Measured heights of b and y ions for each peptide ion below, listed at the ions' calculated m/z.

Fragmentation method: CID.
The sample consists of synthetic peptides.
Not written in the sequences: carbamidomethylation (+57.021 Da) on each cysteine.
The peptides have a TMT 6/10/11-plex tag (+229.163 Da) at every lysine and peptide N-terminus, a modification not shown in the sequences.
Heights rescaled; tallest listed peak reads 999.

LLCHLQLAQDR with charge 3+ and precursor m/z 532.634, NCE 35
-----
175.119; I=90 y1
290.146; I=20 y2
343.254; I=20 b1
377.218; I=999 b4^2+
418.204; I=90 y3
422.238; I=60 y7^2+
433.760; I=509 b5^2+
456.338; I=70 b2
489.242; I=400 y4
490.767; I=140 y8^2+
497.789; I=649 b6^2+
554.331; I=270 b7^2+
570.783; I=20 y9^2+
589.849; I=110 b8^2+
602.326; I=629 y5
616.369; I=410 b3
627.325; I=30 y10^2+
653.879; I=30 b9^2+
711.392; I=380 b10^2+
730.384; I=729 y6
753.428; I=350 b4
843.468; I=220 y7
866.512; I=70 b5
994.571; I=10 b6
-----

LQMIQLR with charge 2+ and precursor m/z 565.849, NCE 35
-----
175.119; I=160 y1
288.203; I=70 y2
343.254; I=350 b1
416.262; I=70 y3
471.313; I=360 b2
529.346; I=120 y4
602.353; I=729 b3
660.386; I=270 y5
715.437; I=719 b4
788.445; I=839 y6
843.496; I=999 b5
956.580; I=440 b6
-----

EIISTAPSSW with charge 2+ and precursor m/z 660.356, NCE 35
-----
205.097; I=20 y1
292.129; I=30 y2
472.297; I=20 b2
476.214; I=799 y4
547.251; I=70 y5
585.381; I=120 b3
648.299; I=20 y6
672.413; I=30 b4
735.331; I=70 y7
773.461; I=70 b5
844.498; I=999 b6
848.415; I=20 y8
1028.583; I=30 b8
1115.615; I=80 b9
-----

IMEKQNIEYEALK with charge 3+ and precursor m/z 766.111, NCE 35
-----
343.254; I=90 b1
376.276; I=210 y1
474.295; I=50 b2
480.801; I=60 b4^2+
489.360; I=190 y2
544.831; I=140 b5^2+
547.818; I=30 y7^2+
560.397; I=310 y3
601.852; I=639 b6^2+
603.337; I=190 b3
604.840; I=30 y8^2+
658.394; I=340 b7^2+
689.440; I=200 y4
722.915; I=999 b8^2+
804.447; I=160 b9^2+
847.498; I=90 y10^2+
852.503; I=340 y5
868.968; I=539 b10^2+
904.487; I=240 b11^2+
912.019; I=90 y11^2+
961.029; I=220 b12^2+
977.540; I=340 y12^2+
981.545; I=250 y6
1088.654; I=20 b5
1094.630; I=60 y7
1202.697; I=40 b6
1208.672; I=30 y8
1315.781; I=10 b7
1336.731; I=20 y9
1444.823; I=10 b8
-----

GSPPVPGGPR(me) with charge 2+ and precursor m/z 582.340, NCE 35
-----
189.135; I=20 y1
286.187; I=20 y2
287.192; I=180 b1
343.209; I=20 y3
347.206; I=40 y7^2+
374.224; I=569 b2
395.732; I=90 y8^2+
400.230; I=10 y4
471.276; I=20 b3
497.283; I=300 y5
568.329; I=70 b4
596.352; I=20 y6
667.398; I=999 b5
693.404; I=140 y7
790.457; I=969 y8
821.472; I=60 b7
877.489; I=160 y9
878.493; I=250 b8
975.546; I=30 b9
-----

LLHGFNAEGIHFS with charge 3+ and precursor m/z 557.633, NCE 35
-----
253.118; I=115 y2
297.202; I=288 b3^2+
325.713; I=423 b4^2+
343.254; I=77 b1
390.177; I=211 y3
399.247; I=269 b5^2+
456.338; I=999 b2
491.787; I=634 b7^2+
503.261; I=115 y4
511.241; I=38 y9^2+
539.751; I=115 y10^2+
584.819; I=749 b9^2+
593.397; I=307 b3
608.281; I=38 y11^2+
641.361; I=826 b10^2+
650.419; I=96 b4
689.325; I=192 y6
709.891; I=787 b11^2+
760.362; I=173 y7
797.487; I=38 b5
874.405; I=250 y8
1021.474; I=38 y9
1078.495; I=115 y10
1281.715; I=38 b10
-----